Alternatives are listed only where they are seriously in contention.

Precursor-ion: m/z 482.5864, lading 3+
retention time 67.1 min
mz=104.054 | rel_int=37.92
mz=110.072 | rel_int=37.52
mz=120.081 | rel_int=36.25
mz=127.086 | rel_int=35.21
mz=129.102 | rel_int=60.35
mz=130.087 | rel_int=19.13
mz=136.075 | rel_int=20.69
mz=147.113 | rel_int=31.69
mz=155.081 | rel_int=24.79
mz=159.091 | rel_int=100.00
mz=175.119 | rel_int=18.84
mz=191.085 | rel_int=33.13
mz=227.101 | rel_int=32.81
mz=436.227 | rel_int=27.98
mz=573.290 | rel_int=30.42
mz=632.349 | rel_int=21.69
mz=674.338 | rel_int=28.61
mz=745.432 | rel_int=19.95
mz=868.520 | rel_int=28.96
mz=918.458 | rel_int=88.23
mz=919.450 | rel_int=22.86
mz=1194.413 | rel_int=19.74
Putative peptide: KGGVWPFTHFNR
Match confidence: 0.90
Not ruled out: none close
Monoisotopic mass: 1444.7364 Da
Precursor mass error: +0.7 ppm
Bonds covered: 5 of 11
Residues whose order the peaks leave open: K1-W5, P6-F7, F10-N11
Assignments: Imm-H at 110.072; Imm-F at 120.081; Imm-W at 159.091; y1 at 175.119; y3 at 436.227; y4 at 573.290; y5 at 674.338; y7 at 918.458

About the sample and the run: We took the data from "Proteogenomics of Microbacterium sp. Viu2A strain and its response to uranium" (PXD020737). The sample was obtained from Microbacterium sp. Sample details: strain: Viu2A. The protease used was trypsin. Run on Q Exactive HF.